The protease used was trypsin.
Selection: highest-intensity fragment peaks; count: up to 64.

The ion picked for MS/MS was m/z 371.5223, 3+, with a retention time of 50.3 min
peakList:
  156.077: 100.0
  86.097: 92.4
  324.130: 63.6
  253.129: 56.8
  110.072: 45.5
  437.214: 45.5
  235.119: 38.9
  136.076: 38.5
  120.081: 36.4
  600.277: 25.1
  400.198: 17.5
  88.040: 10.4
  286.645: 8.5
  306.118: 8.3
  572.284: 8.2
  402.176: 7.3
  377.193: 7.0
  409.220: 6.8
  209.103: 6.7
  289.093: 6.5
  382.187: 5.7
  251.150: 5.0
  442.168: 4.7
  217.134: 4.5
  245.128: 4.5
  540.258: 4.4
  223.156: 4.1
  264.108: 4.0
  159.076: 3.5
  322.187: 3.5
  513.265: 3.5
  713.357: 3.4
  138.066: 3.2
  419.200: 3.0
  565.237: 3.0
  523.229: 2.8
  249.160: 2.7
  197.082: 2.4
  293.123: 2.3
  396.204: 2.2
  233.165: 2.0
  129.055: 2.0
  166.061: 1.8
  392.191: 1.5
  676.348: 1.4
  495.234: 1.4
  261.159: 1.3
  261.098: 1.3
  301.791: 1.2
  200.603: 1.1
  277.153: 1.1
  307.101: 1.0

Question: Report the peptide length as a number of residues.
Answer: It contains 9 residues.

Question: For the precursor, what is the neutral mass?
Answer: With 1.00728 as the proton mass, (m/z − 1.00728) × 3 = 1111.545 Da.

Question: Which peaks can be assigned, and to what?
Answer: 156.077 [y(1)], 253.129 [y(2)], 400.198 [y(3)], 200.603 [y(3)²⁺], 676.348 [y(5)], 324.130 [b(3)], 437.214 [b(4)], 600.277 [b(5)], 713.357 [b(6)], 138.066 [y(1)-H2O], 235.119 [y(2)-H2O], 382.187 [y(3)-H2O], 306.118 [b(3)-H2O], 419.200 [b(4)-H2O], 88.040 [a(1)], 159.076 [a(2)], 409.220 [a(4)], 572.284 [a(5)], 209.103 [int AH], 217.134 [int FP-CO], 223.156 [int HI-CO], 233.165 [int IF-CO], 245.128 [int FP], 249.160 [int IY-CO], 251.150 [int HI], 261.159 [int IF], 277.153 [int IY], 322.187 [int AHI], 86.097 [Imm-L/I], 110.072 [Imm-H], 120.081 [Imm-F], 136.076 [Imm-Y]

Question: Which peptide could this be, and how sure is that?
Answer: DAHIYIFPH [confident, 99%]

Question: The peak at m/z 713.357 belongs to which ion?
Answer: At m/z 713.357: b(6), corresponding to the first 6 residues (DAHIYI), charge 1+.

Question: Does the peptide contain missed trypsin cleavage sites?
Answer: There are none.

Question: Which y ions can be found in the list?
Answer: y1, y2, y3 and y5.

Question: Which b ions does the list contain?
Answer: b3, b4, b5 and b6.